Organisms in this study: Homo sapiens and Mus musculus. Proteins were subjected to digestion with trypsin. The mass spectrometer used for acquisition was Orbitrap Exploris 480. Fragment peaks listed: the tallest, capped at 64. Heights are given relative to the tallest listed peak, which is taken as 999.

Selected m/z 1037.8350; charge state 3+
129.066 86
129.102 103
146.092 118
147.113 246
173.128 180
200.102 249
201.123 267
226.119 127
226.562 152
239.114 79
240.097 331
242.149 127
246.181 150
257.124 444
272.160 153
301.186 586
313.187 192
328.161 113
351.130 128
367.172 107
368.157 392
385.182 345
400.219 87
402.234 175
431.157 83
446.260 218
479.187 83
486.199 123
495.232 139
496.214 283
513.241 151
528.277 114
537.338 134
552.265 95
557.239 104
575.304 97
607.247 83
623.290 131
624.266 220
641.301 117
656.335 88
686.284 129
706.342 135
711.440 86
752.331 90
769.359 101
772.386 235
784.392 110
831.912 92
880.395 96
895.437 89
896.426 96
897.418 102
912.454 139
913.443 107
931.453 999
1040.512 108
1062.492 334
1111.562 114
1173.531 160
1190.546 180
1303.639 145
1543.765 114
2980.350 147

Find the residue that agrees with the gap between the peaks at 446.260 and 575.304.
With a residue mass of 129.043, glutamate (E) matches the gap of 129.044.

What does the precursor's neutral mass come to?
Neutral mass: 3110.483 Da; formula: (m/z − 1.00728) × 3.

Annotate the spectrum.
129.102  y1-H2O
147.113  y1
173.128  a2
201.123  b2
246.181  y2
272.160  b3
313.187  internal LAQ
328.161  internal AQQ
385.182  internal QQQ
400.219  b4
446.260  y4
486.199  internal PQME
513.241  internal QQQQ
528.277  b5
557.239  internal PQMEA
575.304  y5
656.335  b6
686.284  internal PQMEAE
706.342  y6
784.392  b7
912.454  b8
913.443  y8-H2O
931.453  y8
1040.512  b9
1062.492  y9
1173.531  y10-NH3
1190.546  y10
1303.639  y11

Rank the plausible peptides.
1. SLAQQQQQQQQQQQQLQMPQMEAEVK (99%)

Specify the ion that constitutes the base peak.
m/z 931.453 is due to y8, that is, the last 8 residues (PQMEAEVK), charge 1+.